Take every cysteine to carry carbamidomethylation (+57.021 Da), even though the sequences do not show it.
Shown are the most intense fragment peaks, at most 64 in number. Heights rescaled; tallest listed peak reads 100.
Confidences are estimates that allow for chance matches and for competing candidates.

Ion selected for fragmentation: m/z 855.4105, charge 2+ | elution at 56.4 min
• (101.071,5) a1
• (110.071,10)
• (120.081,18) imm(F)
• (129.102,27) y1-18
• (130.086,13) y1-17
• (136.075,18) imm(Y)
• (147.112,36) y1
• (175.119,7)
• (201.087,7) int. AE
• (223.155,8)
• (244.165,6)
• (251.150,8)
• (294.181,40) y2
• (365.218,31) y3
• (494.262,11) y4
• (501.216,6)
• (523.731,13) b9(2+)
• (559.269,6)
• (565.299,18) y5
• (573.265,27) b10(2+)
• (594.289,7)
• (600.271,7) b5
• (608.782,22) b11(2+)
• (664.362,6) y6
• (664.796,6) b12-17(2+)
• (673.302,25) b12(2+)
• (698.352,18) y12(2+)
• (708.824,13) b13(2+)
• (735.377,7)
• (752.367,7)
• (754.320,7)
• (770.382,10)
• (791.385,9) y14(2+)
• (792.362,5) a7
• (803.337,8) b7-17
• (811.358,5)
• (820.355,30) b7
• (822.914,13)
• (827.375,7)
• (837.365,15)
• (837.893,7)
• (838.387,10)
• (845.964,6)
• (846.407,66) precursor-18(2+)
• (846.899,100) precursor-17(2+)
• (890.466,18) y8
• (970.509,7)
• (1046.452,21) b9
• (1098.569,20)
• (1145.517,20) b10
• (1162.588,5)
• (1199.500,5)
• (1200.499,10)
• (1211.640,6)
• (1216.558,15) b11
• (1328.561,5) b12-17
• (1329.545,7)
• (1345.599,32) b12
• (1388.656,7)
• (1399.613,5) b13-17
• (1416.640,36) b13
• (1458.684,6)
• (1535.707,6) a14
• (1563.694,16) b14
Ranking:
#1 QADREGYPEVAEAFK (prob. 99%)
Molecular formula: C75H112N20O26; Calculated monoisotopic mass: 1708.8057 Da; Precursor error: +0.5 ppm; Bond coverage: 10 of 14; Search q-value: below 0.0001

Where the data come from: Protease: trypsin. MS2 spectra: HCD, acquired on Orbitrap Exploris 480.